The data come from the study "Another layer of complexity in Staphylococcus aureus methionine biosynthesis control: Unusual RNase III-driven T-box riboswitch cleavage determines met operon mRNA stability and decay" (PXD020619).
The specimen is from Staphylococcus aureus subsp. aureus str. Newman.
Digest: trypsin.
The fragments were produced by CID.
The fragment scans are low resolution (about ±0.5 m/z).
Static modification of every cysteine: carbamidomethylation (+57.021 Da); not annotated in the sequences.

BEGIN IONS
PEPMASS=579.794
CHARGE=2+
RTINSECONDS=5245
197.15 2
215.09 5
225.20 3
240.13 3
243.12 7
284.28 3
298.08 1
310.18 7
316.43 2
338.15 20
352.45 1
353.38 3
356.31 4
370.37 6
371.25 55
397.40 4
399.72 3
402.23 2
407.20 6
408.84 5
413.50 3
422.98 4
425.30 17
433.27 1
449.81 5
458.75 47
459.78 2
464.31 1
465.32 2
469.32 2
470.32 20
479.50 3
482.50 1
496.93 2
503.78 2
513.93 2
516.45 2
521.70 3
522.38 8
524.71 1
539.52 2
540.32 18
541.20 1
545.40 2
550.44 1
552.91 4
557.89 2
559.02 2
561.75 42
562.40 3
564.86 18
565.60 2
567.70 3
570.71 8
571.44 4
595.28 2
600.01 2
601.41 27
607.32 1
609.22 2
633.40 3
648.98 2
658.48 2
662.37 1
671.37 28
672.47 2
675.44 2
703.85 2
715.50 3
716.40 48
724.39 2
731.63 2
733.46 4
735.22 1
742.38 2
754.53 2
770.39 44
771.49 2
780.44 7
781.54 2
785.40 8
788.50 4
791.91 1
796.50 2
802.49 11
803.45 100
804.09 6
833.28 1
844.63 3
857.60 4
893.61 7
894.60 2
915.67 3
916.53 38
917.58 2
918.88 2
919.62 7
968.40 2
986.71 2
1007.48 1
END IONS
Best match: ELLSDMVSEK[+8.0142], 0.99
PTMs: a heavy SILAC label on K10; Chemical formula: C42[13C]6H83N9[15N]2O19S; Bond coverage: 7 of 9; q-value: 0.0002; Protein match: Cell division protein FtsA (ftsA, P63764); Protein positions: 334-343; Precursor neutral mass: 1157.573 Da; Residues whose order the peaks leave open: E1-L2, E9-K10
Fragment annotation: 225.20 b2-H2O, 243.12 b2, 284.28 y2, 338.15 b3-H2O, 356.31 b3, 371.25 y3, 425.30 b4-H2O, 458.75 y8²⁺, 470.32 y4, 540.32 b5-H2O, 541.20 b5-H2O 13C, 570.71 prec-H2O²⁺, 601.41 y5, 671.37 b6-H2O, 672.47 b6-H2O 13C, 716.40 y6, 770.39 b7-H2O, 771.49 b7-H2O 13C, 785.40 y7-H2O, 788.50 b7, 803.45 y7, 916.53 y8, 917.58 y8 13C